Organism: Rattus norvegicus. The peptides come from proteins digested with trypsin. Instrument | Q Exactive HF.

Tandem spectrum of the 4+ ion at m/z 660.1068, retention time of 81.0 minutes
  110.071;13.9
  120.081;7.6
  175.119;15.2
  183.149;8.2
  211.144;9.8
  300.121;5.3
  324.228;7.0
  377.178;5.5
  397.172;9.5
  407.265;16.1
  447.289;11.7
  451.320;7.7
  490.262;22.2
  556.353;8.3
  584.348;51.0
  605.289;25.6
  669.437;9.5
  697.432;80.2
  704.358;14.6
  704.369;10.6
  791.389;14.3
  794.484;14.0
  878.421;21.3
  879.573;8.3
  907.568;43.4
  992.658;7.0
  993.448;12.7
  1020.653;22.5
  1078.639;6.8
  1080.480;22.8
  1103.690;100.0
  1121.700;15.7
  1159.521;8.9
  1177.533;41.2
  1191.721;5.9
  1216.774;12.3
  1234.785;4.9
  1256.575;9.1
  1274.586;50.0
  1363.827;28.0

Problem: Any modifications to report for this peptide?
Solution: Yes, record a TMTpro tag on the N-terminus.

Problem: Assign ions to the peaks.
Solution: immonium H at 110.071 | y1 at 175.119 | internal-LP-CO at 183.149 | internal-LP at 211.144 | internal-PSD at 300.121 | internal-LPL at 324.228 | y3 at 377.178 | internal-PPSD at 397.172 | b2 at 447.289 | y4 at 490.262 | a3 at 556.353 | b3 at 584.348 | y5 at 605.289 | a4 at 669.437 | b4 at 697.432 | y6 at 704.358 | y7 at 791.389 | b5 at 794.484 | y8 at 878.421 | a6 at 879.573 | b6 at 907.568 | a7 at 992.658 | y9 at 993.448 | b7 at 1020.653 | y10 at 1080.480 | b8-H2O at 1103.690 | b8 at 1121.700 | y11-H2O at 1159.521 | y11 at 1177.533 | b9-H2O at 1216.774 | b9 at 1234.785 | y12-H2O at 1256.575 | y12 at 1274.586 | b10 at 1363.827

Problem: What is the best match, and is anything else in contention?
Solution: (+304.21)-AAHLPLLTIEPPSDSSVDLSDR (0.99)

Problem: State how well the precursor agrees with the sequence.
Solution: A theoretical m/z of 660.1068 puts the error at 0.0 ppm.

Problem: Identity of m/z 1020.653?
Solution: m/z 1020.653 corresponds to b7, i.e. the first 7 residues (AAHLPLL), charge 1+.

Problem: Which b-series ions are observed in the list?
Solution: b2, b3, b4, b5, b6, b7, b8, b9 and b10.

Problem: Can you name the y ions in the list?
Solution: y1, y3, y4, y5, y6, y7, y8, y9, y10, y11 and y12.